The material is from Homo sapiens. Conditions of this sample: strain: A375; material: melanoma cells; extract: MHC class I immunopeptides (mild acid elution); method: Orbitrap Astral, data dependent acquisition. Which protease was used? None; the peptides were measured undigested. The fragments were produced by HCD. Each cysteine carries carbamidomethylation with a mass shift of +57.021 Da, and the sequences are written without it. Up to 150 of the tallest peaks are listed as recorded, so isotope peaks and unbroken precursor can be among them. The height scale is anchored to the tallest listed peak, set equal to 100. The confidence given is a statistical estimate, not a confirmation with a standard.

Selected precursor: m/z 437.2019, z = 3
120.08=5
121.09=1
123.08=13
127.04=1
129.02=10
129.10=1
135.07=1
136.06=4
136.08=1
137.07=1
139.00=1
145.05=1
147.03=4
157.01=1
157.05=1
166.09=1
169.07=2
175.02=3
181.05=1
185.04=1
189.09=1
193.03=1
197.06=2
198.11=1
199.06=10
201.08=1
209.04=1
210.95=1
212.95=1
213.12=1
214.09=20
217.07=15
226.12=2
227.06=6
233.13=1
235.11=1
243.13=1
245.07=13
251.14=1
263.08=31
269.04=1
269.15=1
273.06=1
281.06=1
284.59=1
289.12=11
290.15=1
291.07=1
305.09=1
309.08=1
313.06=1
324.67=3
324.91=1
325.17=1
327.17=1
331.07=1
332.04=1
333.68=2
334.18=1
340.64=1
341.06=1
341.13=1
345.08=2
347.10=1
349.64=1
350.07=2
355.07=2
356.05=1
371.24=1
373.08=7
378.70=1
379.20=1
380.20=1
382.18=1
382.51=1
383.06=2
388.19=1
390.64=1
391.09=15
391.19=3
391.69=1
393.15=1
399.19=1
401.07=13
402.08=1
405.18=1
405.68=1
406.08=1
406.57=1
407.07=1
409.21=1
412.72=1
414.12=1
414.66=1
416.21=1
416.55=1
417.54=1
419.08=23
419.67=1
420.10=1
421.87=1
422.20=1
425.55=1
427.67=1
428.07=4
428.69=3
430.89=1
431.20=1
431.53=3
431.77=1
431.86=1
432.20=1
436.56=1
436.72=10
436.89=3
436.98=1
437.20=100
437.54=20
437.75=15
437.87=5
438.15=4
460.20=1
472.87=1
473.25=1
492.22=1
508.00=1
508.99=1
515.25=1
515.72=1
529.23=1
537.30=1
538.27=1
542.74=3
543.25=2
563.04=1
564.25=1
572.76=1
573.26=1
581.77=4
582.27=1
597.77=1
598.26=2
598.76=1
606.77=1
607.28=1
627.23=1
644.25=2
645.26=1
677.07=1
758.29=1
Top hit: PQTSDDEKKDF (90%)
Modified residues: none
Calculated monoisotopic mass: 1308.5834 Da
Precursor error: +0.4 ppm
Intensity explained: 36%
Bond coverage: 9 of 10
Source protein: SRA stem-loop-interacting RNA-binding protein, mitochondrial (SLIRP, Q9GZT3)
Protein's organism: Homo sapiens
Order taken from the database: S4-D5
What each peak is:
immonium F: 120.08
immonium F M+1: 121.09
y_1: 166.09
b_2: 226.12
y_4++: 269.15
y_5-H2O++: 324.67
y_5-H2O++ M+1: 325.17
b_3: 327.17
y_5++: 333.68
y_5++ M+1: 334.18
y_6++: 391.19
y_6++ M+1: 391.69
y_3: 409.21
precursor-H2O+++: 431.20
precursor-NH3+++: 431.53
precursor-NH3+++ M+1: 431.86
precursor-NH3+++ M+2: 432.20
precursor+++: 437.20
precursor+++ M+1: 437.54
precursor+++ M+2: 437.87
y_8++: 492.22
b_9++: 515.25
b_5: 529.23
y_4: 537.30
y_9++: 542.74
y_9++ M+1: 543.25
b_10-NH3++: 564.25
b_10++: 572.76
b_10++ M+1: 573.26
y_10-H2O++: 597.77
y_10-NH3++: 598.26
y_10-NH3++ M+1: 598.76
y_10++: 606.77
y_10++ M+1: 607.28
b_6: 644.25
b_6 M+1: 645.26